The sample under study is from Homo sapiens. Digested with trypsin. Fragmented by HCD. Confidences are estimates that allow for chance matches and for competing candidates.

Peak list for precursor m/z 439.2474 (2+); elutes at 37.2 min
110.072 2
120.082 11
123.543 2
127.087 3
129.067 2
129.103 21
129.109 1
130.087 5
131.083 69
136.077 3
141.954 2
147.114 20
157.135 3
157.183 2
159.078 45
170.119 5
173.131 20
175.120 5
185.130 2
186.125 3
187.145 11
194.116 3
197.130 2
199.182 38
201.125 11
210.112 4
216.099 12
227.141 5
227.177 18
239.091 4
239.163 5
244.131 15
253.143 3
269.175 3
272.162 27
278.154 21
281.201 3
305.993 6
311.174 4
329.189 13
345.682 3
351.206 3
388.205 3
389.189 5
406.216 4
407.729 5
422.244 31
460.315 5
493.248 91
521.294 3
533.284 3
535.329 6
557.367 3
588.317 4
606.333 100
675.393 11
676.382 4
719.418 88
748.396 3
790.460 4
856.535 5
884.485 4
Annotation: {"y1": 147.114, "y2": 278.154, "y3": 406.216, "y4": 493.248, "y5": 606.333, "y6": 719.418, "y7": 790.460, "b2": 159.078, "b3": 272.162, "y1-H2O": 129.103, "y1-NH3": 130.087, "y3-H2O": 388.205, "y3-NH3": 389.189, "y5-H2O": 588.317, "y6-H2O^2": 351.206, "a2": 131.083, "internal AL-CO": 157.135, "internal LS-CO": 173.131, "internal AL": 185.130, "internal LL-CO": 199.182, "internal LS": 201.125, "internal SQ": 216.099, "internal LL": 227.177}
Peptide matches:
1. SALLSQMK, 0.99
PTMs: none
Chemical formula: C37H68N10O12S
Share of listed intensity explained: 75%
Neutral mass: 876.480 Da
Order not shown by the fragments: none